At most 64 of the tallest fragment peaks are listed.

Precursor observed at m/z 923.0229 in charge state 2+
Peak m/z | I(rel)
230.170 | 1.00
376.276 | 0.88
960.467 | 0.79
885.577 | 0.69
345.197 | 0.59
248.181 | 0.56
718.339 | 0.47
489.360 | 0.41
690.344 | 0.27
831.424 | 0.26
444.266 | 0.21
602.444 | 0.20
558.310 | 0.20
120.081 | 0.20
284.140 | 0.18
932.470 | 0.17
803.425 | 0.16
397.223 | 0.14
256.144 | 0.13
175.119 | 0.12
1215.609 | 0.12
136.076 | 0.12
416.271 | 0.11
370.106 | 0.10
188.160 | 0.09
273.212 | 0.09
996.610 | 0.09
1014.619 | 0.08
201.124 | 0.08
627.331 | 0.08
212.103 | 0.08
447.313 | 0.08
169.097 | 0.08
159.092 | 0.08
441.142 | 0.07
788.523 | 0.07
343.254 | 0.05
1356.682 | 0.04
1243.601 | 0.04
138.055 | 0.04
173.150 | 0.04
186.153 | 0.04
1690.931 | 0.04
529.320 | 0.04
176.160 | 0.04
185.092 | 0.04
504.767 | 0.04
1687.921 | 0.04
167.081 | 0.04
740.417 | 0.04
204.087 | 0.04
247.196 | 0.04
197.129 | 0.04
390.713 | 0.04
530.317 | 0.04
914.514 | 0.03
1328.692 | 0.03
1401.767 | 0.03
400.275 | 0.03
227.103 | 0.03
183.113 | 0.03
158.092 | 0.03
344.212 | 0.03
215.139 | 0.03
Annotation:
- 376.276: y1
- 489.360: y2
- 602.444: y3
- 788.523: y4
- 885.577: y5
- 1014.619: y6
- 1401.767: y9
- 345.197: b1
- 444.266: b2
- 558.310: b3
- 718.339: b4
- 831.424: b5
- 960.467: b6
- 1243.601: b8
- 1356.682: b9
- 996.610: y6-H2O
- 416.271: a2
- 530.317: a3
- 690.344: a4
- 803.425: a5
- 932.470: a6
- 1215.609: a8
- 1328.692: a9
- 914.514: p-NH3^2+
- 227.103: internal-EP
- 256.144: internal-PW-CO
- 284.140: internal-PW
- 397.223: internal-PWL
- 159.092: Imm-W
- 230.170: cleaved tag
Putative peptide: (+229.16)-DVNC(+57.02)LEPWLIK(+229.16)
Assignment confidence: very high
Competing matches: none in contention
PTMs: a TMT 6/10/11-plex tag on the N-terminus, carbamidomethylation on C4 and a TMT 6/10/11-plex tag on K11; Intensity explained: 75%; Source protein: 3'-5' RNA helicase YTHDC2 (YTHDC2, Q9H6S0); Species: Homo sapiens; Order not fixed by the main ion series: none

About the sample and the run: The sample comes from Homo sapiens. For digestion, trypsin was used. Instrument: Q Exactive, HCD.